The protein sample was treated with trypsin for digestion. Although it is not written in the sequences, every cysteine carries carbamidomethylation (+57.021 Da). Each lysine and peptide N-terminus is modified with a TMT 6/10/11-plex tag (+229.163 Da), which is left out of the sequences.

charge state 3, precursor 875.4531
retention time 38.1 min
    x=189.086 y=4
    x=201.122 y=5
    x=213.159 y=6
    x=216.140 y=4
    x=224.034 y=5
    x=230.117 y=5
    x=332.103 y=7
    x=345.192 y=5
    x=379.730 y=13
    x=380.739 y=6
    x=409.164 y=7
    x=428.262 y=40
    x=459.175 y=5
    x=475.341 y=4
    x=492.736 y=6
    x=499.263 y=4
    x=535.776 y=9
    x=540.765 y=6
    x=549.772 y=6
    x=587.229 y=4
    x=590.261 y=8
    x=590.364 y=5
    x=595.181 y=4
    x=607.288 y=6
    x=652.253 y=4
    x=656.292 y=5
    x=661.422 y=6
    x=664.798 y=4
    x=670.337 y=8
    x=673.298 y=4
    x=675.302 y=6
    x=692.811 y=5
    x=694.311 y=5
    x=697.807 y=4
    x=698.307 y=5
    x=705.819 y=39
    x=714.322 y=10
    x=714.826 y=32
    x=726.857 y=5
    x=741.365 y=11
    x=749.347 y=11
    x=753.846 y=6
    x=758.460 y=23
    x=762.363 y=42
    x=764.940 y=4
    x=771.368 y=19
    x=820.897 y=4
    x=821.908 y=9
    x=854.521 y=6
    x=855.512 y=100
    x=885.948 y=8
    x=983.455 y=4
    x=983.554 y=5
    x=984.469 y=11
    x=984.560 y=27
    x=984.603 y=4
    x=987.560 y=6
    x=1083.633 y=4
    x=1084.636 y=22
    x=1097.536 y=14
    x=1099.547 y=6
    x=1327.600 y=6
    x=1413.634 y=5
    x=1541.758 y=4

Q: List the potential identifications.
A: DNPNAQDIDDTLVEPPADVK (prob. 0.99)

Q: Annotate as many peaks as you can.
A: y2 475.341, y3 590.364, y5 758.460, y5^2 379.730, y6 855.512, y6^2 428.262, y7 984.560, y8 1083.633, b1 345.192, b4 670.337, b5 741.365, b7 984.469, b8 1097.536, b10 1327.600, b12 1541.758, int. LV 213.159, int. DIDD 459.175